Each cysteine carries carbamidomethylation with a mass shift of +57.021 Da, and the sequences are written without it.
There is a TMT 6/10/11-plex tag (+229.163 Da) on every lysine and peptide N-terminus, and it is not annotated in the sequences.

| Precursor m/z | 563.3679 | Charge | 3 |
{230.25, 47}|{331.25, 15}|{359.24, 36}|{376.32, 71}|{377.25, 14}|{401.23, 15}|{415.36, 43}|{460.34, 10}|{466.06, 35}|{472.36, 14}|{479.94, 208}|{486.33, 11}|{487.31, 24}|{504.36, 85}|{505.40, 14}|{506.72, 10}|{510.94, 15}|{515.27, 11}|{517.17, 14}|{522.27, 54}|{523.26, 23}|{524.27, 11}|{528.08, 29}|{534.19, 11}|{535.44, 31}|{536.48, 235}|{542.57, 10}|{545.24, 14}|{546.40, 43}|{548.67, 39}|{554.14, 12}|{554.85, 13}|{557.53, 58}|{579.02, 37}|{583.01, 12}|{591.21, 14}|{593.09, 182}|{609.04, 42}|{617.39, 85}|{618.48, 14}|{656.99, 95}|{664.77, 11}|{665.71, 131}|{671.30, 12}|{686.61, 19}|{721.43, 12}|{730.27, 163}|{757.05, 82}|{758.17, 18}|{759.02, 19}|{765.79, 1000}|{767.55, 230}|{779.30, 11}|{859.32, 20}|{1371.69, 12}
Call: ELKELIQK
ID confidence: weak, 45%
Next best: ELKELLQK - weak, 45%; IEKELLQK - very weak, 5%
Labelled peaks, assuming the first: b(1) = 359.24 | y(1) = 376.32 | y(1) M+1 = 377.25 | b(3)(2+) = 415.36 | b(4)(2+) = 479.94 | y(2)-NH3 = 487.31 | y(2) = 504.36 | y(2) M+1 = 505.40 | b(5)(2+) = 536.48 | p-H2O(3+) = 557.53 | b(6)(2+) = 593.09 | y(6)(2+) = 609.04 | y(3) = 617.39 | y(3) M+1 = 618.48 | y(7)(2+) = 665.71

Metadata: Material from Homo sapiens was analysed. The sample: run type: fraction series; material: hiPSC-derived pancreatic endocrine cells and adult pancreatic islets (mixed in TMT pool); extract: basic pH reversed-phase peptide fraction. Proteolysis was carried out with trypsin. Recorded with CID fragmentation (instrument: Orbitrap Fusion). Expect fragment mass errors of up to 0.5 m/z.